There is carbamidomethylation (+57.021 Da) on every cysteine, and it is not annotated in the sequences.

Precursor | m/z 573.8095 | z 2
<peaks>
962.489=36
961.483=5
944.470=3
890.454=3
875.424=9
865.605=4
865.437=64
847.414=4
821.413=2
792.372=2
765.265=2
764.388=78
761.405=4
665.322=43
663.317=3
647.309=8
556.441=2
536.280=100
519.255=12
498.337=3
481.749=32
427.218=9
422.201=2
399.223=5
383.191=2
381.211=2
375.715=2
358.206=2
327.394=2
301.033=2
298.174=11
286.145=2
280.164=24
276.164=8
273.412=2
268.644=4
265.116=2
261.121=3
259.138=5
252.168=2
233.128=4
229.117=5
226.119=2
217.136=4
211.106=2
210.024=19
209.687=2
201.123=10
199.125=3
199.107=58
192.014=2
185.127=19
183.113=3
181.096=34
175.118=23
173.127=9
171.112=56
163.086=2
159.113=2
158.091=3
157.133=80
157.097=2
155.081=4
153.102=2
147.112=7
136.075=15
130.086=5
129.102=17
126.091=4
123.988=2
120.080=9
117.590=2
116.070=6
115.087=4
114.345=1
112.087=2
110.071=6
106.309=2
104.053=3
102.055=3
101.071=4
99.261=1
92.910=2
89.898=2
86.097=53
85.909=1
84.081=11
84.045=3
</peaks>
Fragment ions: 84.045 imm(E-H2O), 86.097 imm(L/I), 102.055 imm(E), 112.087 imm(R-NH3), 136.075 imm(Y), 157.133 a2, 158.091 y1-NH3, 171.112 int. PT-CO, 173.127 int. TV-CO, 175.118 y1, 181.096 int. PT-H2O, 183.113 int. TV-H2O, 185.127 b2, 199.107 int. PT, 201.123 int. TV, 211.106 int. VE-H2O, 229.117 int. VE, 233.128 int. PY-CO, 259.138 y2-NH3, 261.121 int. PY, 265.116 int. YT, 276.164 y2, 280.164 int. PTV-H2O, 298.174 int. PTV, 422.201 y3-NH3, 427.218 int. PTVE, 481.749 y8²⁺, 519.255 y4-NH3, 536.280 y4, 647.309 y5-H2O, 665.322 y5, 764.388 y6, 865.437 y7, 944.470 y8-H2O, 962.489 y8
Potential peptides:
  AIPTVEPYTR - 99%
PTMs: none; Formula: C52H83N13O16; Source protein: Methionine synthase (metH, A0A0K2GCU2); Protein positions: 336-345; Protein's organism: Nitrospira moscoviensis; Observed mass: 1145.604 Da

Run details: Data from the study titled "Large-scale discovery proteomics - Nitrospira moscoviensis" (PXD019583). The sample derives from Nitrospira moscoviensis. Sample conditions: run type: fraction series; strain: M-1; genome: NZ_CP011801.1; material: cells; medium: NOB mineral salts medium with nitrite; setting: membrane bioreactor, steady state; extract: soluble protein fraction, high pH reversed-phase fractionated; fraction: high pH fraction 3. For digestion, trypsin was used. Instrument = Q Exactive.